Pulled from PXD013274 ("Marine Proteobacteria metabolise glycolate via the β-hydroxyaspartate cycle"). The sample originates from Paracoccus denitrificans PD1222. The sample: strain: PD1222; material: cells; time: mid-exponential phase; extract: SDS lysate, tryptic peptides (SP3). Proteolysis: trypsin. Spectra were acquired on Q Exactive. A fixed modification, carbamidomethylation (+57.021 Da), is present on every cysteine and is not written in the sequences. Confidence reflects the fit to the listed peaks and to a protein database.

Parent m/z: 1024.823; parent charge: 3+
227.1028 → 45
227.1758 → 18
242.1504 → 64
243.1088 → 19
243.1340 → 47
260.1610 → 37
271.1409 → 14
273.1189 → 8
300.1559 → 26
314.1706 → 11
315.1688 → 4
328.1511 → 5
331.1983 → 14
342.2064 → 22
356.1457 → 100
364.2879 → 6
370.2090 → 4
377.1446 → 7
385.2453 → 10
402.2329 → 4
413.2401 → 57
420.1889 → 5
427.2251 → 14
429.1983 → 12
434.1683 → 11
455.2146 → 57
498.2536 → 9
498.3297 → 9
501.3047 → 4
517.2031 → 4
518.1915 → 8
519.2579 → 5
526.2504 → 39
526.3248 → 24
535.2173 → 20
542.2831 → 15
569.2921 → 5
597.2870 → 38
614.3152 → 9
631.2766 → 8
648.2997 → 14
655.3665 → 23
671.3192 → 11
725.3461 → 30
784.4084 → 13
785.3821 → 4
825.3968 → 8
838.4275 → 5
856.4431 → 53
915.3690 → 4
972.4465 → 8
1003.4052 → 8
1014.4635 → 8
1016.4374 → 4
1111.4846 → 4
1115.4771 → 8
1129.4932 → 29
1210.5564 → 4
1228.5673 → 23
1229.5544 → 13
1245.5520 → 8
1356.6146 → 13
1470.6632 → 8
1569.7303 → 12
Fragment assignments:
mz,ion
260.1610,y2 +QL
331.1983,y3 +A
402.2329,y4 +A
501.3047,y5 +V
856.4431,y8 +PEE
227.1758,b2 +LI
342.2064,b3 +D
413.2401,b4 +A
526.3248,b5 +L
655.3665,b6 +E
784.4084,b7 +E
1014.4635,b9 +DD
1129.4932,b10 +D
1228.5673,b11 +V
1356.6146,b12 +Q
1470.6632,b13 +N
1569.7303,b14 +V
242.1504,y2-H2O
243.1340,y2-NH3
314.1706,y3-NH3
838.4275,y8-H2O
1111.4846,b10-H2O
1210.5564,b11-H2O
385.2453,a4
498.3297,a5
271.1409,int AAQ
273.1189,int TGN
300.1559,int IDA
315.1688,int NVT
356.1457,int PEE
370.2090,int VAAQ
377.1446,int NFD
420.1889,int TGNF
429.1983,int DALE
434.1683,int GNFD
455.2146,int DIPE
526.2504,int PEEVA
597.2870,int PEEVAA
Call: LIDALEEDDDVQNVTGNFDIPEEVAAQL 99%
PTMs: none
Calculated monoisotopic mass: 3071.4459 Da
Share of listed intensity explained: 74%
Neutral mass: 3071.447 Da